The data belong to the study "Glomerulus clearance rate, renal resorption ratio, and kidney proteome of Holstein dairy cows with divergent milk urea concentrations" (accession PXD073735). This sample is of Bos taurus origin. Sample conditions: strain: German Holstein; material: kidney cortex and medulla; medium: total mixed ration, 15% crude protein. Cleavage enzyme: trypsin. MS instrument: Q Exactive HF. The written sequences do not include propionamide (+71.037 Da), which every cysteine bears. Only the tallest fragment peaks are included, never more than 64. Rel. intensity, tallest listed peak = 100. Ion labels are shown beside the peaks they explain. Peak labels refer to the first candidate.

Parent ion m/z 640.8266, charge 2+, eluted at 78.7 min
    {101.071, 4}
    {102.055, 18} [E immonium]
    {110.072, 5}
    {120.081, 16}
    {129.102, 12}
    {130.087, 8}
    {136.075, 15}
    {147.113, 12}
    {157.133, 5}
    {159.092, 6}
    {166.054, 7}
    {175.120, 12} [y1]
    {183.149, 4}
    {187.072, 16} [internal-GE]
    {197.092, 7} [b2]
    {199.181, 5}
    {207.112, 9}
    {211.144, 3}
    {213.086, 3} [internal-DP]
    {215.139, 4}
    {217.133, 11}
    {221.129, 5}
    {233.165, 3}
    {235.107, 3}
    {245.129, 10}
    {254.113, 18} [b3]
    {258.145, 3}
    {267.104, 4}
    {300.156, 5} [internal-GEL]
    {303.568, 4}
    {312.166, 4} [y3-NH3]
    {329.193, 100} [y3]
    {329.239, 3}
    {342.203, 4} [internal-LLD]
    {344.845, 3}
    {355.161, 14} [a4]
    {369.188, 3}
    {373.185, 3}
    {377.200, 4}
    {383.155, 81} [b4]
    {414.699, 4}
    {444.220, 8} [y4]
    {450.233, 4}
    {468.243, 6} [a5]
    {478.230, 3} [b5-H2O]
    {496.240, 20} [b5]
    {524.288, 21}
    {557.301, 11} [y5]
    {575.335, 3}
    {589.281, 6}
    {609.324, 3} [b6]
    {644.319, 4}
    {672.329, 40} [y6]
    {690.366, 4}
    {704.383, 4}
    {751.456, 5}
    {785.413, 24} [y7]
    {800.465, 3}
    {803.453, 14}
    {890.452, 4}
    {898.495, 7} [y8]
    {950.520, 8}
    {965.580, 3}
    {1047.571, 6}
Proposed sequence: VN(-17.03)GELLDLDPGR, 0.75